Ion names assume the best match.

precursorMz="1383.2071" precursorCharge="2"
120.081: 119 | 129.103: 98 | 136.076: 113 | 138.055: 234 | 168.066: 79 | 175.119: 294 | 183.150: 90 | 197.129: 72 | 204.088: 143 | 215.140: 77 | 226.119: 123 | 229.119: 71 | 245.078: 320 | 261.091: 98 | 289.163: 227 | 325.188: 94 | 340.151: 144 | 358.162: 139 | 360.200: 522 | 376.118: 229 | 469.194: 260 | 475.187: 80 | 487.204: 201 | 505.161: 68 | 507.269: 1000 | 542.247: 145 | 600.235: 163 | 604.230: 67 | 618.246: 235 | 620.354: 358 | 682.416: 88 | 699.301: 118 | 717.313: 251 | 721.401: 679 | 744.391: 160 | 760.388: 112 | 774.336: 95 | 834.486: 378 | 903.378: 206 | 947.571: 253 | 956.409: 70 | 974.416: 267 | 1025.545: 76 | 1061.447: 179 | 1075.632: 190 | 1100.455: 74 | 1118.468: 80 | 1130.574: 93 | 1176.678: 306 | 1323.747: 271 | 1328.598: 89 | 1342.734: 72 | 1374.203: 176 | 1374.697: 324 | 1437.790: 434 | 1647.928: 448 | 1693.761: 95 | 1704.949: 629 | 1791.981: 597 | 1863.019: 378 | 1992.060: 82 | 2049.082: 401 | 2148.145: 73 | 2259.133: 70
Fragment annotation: y1 +R 175.119, y2 +N 289.163, y3 +A 360.200, y4 +F 507.269, y5 +L 620.354, y6 +T 721.401, y7 +L 834.486, y8 +L 947.571, y9 +Q 1075.632, y10 +T 1176.678, y11 +F 1323.747, y12 +N 1437.790, y14 +PI 1647.928, y15 +G 1704.949, y16 +S 1791.981, y17 +A 1863.019, y18 +E 1992.060, y19 +G 2049.082, y20 +V 2148.145, b3 +ELD 358.162, b4 +E 487.204, b5 +M 618.246, b6 +V 717.313, b7 +G 774.336, b8 +E 903.378, b9 +A 974.416, b10 +S 1061.447, b11 +G 1118.468, b13 +PI 1328.598, b21 2259.133, b3-18 340.151, b4-18 469.194, b5-18 600.235, b6-18 699.301, b9-18 956.409, b11-18 1100.455, a2 215.140, p-18(2+) 1374.203, p-17(2+) 1374.697, internal LD 229.119, internal DE 245.078, internal EM 261.091, internal PIN 325.188, internal DEM 376.118, internal DEMV 475.187, F immonium 120.081
Top hit: ELDEMVGEASGPINFTQLLTLFANR
Conf.: 99%
Mods: none | Precursor error: +9.2 ppm | Backbone bonds with an ion: 21 of 24 | Source protein: Myosin regulatory light chain 2 (Q1HPS0) | Observed mass: 2764.400 Da

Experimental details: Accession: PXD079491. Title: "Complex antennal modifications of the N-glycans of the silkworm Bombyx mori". The sample comes from Bombyx mori. The study characterises the N-glycome and N-glycoproteome of the silkworm Bombyx mori larvae and pupae, including virus-susceptible and virus-resistant strains, and finds glucuronylated and phosphorylcholine-modified glycans. The deposited run is a HILIC-enriched tryptic glycopeptide sample used to identify which proteins carry these glycans. Recorded for this sample: extract: HILIC glycopeptide enrichment, trypsin in-solution digest. Digestion: trypsin. MS instrument: Q Exactive HF | fragmentation: HCD.